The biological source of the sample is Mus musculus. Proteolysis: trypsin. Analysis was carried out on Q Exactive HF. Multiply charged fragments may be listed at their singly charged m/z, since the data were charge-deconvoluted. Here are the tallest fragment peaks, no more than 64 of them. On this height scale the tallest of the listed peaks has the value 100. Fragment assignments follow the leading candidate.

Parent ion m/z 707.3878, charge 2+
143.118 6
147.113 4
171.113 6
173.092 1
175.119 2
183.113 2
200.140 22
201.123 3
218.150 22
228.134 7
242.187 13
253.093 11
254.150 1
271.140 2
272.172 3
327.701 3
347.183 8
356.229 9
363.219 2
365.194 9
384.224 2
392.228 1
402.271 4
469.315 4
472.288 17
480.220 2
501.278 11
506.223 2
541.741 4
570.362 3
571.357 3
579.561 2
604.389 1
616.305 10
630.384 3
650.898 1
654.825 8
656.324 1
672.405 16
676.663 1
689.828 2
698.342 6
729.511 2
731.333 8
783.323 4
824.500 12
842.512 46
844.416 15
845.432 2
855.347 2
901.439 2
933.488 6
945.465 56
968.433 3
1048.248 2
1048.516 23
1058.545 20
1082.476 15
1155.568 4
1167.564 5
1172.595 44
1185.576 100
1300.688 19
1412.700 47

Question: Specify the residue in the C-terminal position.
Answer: Arginine (R).

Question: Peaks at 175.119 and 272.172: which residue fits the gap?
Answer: A gap of 97.053 fits proline (P), residue mass 97.053.

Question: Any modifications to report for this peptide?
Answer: None to report.

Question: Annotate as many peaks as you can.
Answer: y1 = 175.119; b2 = 242.187; y2 = 272.172; b3 = 356.229; b4 = 469.315; y5 = 501.278; b5 = 570.362; y6 = 616.305; y7 = 731.333; y8 = 844.416; y9 = 945.465; y10 = 1058.545; y11-NH3 = 1155.568; y11 = 1172.595; y12 = 1300.688

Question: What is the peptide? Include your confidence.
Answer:
* LKNITLDDASAPR - confident

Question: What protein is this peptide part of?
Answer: Cold shock domain-containing protein E1 (Csde1, Q91W50), residues 757 to 769.

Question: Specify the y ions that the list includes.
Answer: y1, y2, y5, y6, y7, y8, y9, y10, y11 and y12.